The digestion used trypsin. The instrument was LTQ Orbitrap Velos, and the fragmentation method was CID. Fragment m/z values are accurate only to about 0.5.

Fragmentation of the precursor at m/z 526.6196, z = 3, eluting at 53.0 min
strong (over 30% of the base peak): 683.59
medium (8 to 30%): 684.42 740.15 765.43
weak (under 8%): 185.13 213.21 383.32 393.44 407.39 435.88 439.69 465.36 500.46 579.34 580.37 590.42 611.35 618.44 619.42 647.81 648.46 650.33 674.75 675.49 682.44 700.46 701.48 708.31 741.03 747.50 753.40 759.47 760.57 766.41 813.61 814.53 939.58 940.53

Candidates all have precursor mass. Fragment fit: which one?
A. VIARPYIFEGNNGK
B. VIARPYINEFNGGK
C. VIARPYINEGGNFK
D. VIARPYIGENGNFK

VIARPYIGENGNFK, choice D.

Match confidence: 99%
Fragment matches: a2 = 185.13 | b2 = 213.21 | b7++ = 407.39 | b8++ = 435.88 | y4 = 465.36 | b9++ = 500.46 | y5 = 579.34 | y5 isotope = 580.37 | b6-H2O = 682.44 | y12++ = 683.59 | b6 = 700.46 | b6 isotope = 701.48 | y13++ = 740.15 | y7 = 765.43 | y7 isotope = 766.41 | b7 = 813.61 | b7 isotope = 814.53